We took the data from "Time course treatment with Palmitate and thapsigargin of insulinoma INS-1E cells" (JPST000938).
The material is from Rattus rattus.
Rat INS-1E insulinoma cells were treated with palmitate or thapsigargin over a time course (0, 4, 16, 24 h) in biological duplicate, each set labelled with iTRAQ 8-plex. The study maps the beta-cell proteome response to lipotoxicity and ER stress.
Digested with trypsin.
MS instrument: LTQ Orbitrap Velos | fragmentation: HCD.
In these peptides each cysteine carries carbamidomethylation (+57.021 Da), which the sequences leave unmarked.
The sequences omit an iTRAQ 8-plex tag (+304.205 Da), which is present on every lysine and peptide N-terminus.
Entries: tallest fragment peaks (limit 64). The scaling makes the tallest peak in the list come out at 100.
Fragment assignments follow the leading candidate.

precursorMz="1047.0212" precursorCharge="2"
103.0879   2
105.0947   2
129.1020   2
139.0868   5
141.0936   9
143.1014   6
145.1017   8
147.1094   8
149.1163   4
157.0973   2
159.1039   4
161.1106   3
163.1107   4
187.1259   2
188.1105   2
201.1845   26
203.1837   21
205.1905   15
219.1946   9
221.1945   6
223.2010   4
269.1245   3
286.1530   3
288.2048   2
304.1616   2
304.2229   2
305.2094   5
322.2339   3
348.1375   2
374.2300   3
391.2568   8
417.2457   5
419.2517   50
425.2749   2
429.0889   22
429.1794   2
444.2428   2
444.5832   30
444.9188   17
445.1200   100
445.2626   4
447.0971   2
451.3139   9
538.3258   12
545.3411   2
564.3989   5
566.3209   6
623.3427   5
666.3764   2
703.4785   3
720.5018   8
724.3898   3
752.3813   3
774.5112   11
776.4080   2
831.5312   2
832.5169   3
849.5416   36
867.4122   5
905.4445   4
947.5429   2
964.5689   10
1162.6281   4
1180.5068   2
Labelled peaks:
451.3139,y1
564.3989,y2
720.5018,y3
849.5416,y4
964.5689,y5
419.2517,b1
566.3209,b2
623.3427,b3
752.3813,b4
867.4122,b5
703.4785,y3-NH3
831.5312,y4-H2O
832.5169,y4-NH3
947.5429,y5-NH3
1162.6281,y7-CH4SO
1180.5068,b8-CH4SO
391.2568,a1
538.3258,a2
724.3898,a4
305.2094,whole tag
What it could be:
#1 NFGEDM(ox)DDERLK - 99%
Theoretical neutral mass: 2092.0356 Da | Error: -3.7 ppm | Explained intensity: 33% | Bond coverage: 10 of 11 | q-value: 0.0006 | Protein: Polyadenylate-binding protein 1 (Pabpc1, Q9EPH8) | Protein positions: 197-208 | Neutral mass: 2092.028 Da